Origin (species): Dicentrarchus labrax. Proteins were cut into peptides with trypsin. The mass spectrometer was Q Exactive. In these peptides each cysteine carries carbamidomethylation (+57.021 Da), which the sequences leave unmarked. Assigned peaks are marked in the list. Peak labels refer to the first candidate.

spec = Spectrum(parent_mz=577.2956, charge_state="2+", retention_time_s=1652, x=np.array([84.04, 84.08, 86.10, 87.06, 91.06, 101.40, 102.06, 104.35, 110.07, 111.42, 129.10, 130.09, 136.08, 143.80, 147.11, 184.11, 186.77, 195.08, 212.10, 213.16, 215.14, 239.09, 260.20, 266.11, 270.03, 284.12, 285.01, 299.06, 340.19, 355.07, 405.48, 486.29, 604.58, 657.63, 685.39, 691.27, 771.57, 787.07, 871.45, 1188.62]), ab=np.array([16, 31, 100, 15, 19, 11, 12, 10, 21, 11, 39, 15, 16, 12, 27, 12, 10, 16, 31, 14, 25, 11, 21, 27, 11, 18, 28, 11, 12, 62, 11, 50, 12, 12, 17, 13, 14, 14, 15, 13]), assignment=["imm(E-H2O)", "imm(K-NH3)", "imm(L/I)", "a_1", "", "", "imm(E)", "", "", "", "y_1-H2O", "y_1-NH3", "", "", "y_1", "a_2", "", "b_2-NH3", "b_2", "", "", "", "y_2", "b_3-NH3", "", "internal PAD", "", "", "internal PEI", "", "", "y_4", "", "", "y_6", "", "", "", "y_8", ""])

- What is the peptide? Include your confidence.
  NPADAAQPEIK (99%)

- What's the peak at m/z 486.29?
  m/z 486.29, ion y_4, the last 4 residues (PEIK), charge 1+.

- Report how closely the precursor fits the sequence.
  m/z (calc) = 577.2960; error = -0.7 ppm.

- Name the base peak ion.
  m/z 86.10 is imm(L/I): the immonium ion of leucine or isoleucine.